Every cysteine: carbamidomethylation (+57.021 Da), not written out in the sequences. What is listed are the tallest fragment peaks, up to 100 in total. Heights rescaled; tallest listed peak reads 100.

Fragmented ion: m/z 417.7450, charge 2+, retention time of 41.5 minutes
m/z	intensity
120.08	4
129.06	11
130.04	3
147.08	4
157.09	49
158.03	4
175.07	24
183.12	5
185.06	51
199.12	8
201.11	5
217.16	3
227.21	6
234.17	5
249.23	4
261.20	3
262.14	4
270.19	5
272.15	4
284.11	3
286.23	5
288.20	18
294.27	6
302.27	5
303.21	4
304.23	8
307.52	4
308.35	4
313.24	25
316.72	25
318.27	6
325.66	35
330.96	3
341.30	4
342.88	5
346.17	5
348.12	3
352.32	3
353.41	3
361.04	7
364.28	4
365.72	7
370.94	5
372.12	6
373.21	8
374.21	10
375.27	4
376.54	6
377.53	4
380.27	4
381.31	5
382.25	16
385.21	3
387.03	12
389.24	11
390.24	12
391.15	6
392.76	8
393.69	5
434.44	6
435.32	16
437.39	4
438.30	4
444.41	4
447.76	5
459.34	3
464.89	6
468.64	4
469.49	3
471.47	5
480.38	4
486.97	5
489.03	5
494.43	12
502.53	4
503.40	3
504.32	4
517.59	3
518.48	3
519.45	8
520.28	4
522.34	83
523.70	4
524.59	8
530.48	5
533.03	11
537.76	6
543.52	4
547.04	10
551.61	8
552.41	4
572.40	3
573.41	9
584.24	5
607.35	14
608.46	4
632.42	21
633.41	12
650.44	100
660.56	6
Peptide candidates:
- ALQSFIR | 0.98
Elemental formula: C38H63N11O10 | Monoisotopic mass: 833.4759 Da | Error: -0.6 ppm | Matched intensity: 46% | Bond coverage: 5 of 6 | Order not fixed by the main ion series: A1-L2
Peak identities:
  650.44 y5+
  522.34 y4+
  185.06 b2+
  157.09 a2+ or y1-H2O+
  325.66 y5++
  313.24 b3+
  175.07 y1+
  632.42 y5-H2O+ or a6+
  288.20 y2+
  382.25 b4-H2O+ or y6++
  435.32 y3+
  120.08 imm F

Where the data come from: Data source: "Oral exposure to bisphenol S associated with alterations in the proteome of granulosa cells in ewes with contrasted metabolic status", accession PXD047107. Source organism: Ovis aries. Experimental condition: strain: Ile-de-France; material: granulosa cells from preovulatory follicles; fraction: gel band 1. Protein digestion was performed with trypsin. What were the spectra measured on? LTQ Orbitrap Velos. Fragment tolerance: 0.5 m/z.